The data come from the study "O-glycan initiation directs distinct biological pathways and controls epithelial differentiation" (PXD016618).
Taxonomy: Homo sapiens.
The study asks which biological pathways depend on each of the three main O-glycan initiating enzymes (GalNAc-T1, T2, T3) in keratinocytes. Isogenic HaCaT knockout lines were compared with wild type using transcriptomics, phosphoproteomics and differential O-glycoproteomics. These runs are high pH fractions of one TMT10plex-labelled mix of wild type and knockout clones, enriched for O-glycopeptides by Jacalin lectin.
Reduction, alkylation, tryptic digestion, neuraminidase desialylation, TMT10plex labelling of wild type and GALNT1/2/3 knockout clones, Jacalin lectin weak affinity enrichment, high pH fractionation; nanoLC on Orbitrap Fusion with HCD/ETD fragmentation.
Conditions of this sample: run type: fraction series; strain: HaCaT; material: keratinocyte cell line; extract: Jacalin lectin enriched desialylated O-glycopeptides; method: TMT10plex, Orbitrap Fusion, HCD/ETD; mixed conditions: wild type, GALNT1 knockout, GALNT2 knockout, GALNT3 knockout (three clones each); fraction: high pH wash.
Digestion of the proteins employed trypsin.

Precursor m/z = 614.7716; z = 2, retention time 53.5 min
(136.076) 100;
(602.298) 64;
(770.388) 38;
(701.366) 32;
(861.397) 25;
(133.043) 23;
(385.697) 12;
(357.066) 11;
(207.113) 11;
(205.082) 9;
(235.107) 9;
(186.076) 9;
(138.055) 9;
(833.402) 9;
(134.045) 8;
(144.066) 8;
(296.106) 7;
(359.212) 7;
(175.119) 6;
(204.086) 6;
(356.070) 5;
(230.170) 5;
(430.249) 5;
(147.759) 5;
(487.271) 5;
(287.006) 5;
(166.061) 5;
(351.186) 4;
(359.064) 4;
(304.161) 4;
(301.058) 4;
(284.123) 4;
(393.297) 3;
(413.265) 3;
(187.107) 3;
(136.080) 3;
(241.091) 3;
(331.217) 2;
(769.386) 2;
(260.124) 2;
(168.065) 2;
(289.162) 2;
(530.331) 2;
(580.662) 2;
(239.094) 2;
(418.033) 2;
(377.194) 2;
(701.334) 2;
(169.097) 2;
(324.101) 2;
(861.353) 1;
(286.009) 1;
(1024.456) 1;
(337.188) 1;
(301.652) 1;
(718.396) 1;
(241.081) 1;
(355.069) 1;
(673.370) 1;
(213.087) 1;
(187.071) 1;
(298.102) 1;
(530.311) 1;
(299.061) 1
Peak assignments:
mz,ion
134.045,y1
205.082,y2
359.212,b1
430.249,b2
487.271,b3
602.298,b4
701.366,b5
861.397,b6
1024.456,b7
187.071,y2-18
331.217,a1
673.370,a5
833.402,a6
207.113,int. YA-28
235.107,int. YA
296.106,int. C[+57.0215]Y-28
324.101,int. C[+57.0215]Y
133.043,immonium C(cam)
136.076,immonium Y
230.170,cleaved tag
Best candidate: [+229.1629]-EAGDVC[+57.0215]YAD [0.99]
Chemical formula: C48[13C]4H78N11[15N]O20S
Error: +0.5 ppm
Explained intensity: 64%
Cleavages seen: 8 of 8
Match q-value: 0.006
Observed mass: 1227.529 Da
Cleavage: one end was not made by the enzyme
Order not shown by the fragments: none